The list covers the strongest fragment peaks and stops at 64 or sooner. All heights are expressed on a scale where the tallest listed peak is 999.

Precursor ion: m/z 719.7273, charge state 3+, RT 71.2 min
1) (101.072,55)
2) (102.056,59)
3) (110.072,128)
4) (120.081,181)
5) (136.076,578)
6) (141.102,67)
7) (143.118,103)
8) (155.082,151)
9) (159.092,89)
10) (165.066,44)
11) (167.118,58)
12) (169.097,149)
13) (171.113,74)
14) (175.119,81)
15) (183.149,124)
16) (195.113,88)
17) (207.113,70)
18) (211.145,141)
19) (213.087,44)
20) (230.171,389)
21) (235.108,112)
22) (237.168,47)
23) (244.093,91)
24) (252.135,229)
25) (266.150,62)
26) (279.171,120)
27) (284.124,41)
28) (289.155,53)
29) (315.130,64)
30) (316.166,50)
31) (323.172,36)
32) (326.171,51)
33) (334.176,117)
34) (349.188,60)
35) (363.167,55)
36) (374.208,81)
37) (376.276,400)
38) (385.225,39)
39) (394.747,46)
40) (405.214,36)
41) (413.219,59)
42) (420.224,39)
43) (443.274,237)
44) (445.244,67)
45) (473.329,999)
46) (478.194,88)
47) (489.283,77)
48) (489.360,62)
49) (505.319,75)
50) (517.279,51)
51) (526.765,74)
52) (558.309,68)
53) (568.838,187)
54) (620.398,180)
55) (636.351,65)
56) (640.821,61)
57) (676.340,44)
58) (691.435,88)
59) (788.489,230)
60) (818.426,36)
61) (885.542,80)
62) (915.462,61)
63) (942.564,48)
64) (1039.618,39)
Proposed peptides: {"AVYAQDPLYPPGPPAFPK(tmt)": "99%"}
Modified residues: a TMT 6/10/11-plex tag on K18
Theoretical neutral mass: 2156.1509 Da
Mass error: +4.2 ppm
Source protein: Titin (Ttn, A2ASS6)
Organism: Mus musculus
Ions assigned: [(376.28, "y1"), (473.33, "y2"), (237.17, "y2^2"), (620.40, "y3"), (691.44, "y4"), (788.49, "y5"), (394.75, "y5^2"), (885.54, "y6"), (443.27, "y6^2"), (942.56, "y7"), (1039.62, "y8"), (568.84, "y9^2"), (171.11, "b2"), (334.18, "b3"), (405.21, "b4"), (316.17, "b3-H2O"), (143.12, "a2"), (141.10, "PA-CO internal"), (155.08, "PG internal"), (167.12, "PP-CO internal"), (169.10, "PA internal"), (183.15, "PL-CO internal"), (195.11, "PP internal"), (207.11, "YA-CO internal"), (211.15, "PL internal"), (213.09, "DP internal"), (235.11, "YA internal"), (244.09, "QD internal"), (252.14, "PPG internal"), (266.15, "PPA internal"), (315.13, "AQD internal"), (323.17, "GPPA internal"), (326.17, "DPL internal"), (349.19, "PPGP internal"), (363.17, "YAQ internal"), (374.21, "PLY internal"), (413.22, "PPAF internal"), (420.22, "PGPPA internal"), (478.19, "YAQD internal"), (517.28, "PPGPPA internal"), (101.07, "immonium Q"), (120.08, "immonium F"), (136.08, "immonium Y"), (230.17, "intact tag")]

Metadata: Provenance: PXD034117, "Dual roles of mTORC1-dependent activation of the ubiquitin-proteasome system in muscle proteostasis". The sample was taken from Mus musculus. The sample: material: skeletal muscle. Digestion protease: trypsin. Spectrometer: Q Exactive HF.